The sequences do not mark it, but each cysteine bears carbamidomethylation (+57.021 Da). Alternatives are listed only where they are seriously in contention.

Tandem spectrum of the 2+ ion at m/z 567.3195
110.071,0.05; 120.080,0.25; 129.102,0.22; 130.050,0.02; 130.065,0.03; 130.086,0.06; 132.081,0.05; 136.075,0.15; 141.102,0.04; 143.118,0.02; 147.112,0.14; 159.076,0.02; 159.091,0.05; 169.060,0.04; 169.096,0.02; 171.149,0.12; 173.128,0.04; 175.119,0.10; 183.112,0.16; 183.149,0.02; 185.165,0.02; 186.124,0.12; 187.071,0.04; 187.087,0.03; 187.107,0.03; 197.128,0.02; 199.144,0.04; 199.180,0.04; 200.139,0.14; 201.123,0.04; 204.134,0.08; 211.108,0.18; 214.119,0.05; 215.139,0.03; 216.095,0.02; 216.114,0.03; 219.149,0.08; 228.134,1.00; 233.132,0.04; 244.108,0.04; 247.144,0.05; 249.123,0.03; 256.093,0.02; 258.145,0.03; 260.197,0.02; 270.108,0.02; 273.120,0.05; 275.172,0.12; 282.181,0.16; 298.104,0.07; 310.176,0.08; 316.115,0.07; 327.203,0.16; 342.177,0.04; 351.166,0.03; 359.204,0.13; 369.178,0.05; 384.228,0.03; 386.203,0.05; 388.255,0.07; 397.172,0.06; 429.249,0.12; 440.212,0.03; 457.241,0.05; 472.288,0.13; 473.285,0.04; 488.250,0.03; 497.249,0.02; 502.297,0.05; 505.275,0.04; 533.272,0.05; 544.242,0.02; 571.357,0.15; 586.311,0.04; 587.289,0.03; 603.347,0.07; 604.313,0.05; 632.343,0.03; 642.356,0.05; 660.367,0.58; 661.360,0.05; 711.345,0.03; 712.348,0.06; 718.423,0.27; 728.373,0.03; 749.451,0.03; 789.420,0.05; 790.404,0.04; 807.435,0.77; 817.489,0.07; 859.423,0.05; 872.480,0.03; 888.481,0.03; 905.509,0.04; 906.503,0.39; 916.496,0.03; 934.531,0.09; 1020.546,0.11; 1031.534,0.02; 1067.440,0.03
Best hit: LNVFGTNLAGK
Probability: 99%
Other possibilities: -
Theoretical neutral mass: 1132.6241 Da | Precursor error: +0.3 ppm | Share of listed intensity explained: 59% | Backbone bonds with an ion: 10 of 10 | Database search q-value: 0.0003 | Neutral mass: 1132.624 Da
Fragment matches: b(2) = 228.13 | y(8) = 807.44 | y(7) = 660.37 | y(9) = 906.50 | Imm-F = 120.08 | y(1)-H2O = 129.10 | b(2)-NH3 = 211.11 | b(3) = 327.20 | a(2) = 200.14 | y(1) = 147.11 | y(3) = 275.17 | y(2)-H2O = 186.12 | y(10) = 1020.55 | b(3)-NH3 = 310.18 | y(2) = 204.13 | internal VF-CO = 219.15 | y(6) = 603.35 | y(4) = 388.26 | y(1)-NH3 = 130.09 | internal VF = 247.14 | b(4)-NH3 = 457.24 | internal GTNL = 386.20 | y(5) = 502.30 | y(8)-H2O = 789.42 | internal NV = 214.12 | internal GTN = 273.12 | y(7)-H2O = 642.36 | y(8)-NH3 = 790.40 | y(3)-NH3 = 258.15 | y(2)-NH3 = 187.11 | b(6) = 632.34 | b(7)-H2O = 728.37 | internal GT = 159.08
Probable co-eluting peptide: EGEVFVLPSR [z=2] - y(1) = 175.12 | b(2) = 187.07 | b(3) = 316.12 | y(3) = 359.20 | y(4) = 472.29 | y(5) = 571.36 | y(6) = 718.42 | y(7) = 817.49

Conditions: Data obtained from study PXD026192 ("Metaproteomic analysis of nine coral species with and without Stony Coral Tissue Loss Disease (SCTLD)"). Recorded for this sample: organism: Dichocoenia stokesii; material: coral nubbin (tissue with skeleton). Protease: trypsin. Acquisition was done on Orbitrap Fusion Lumos.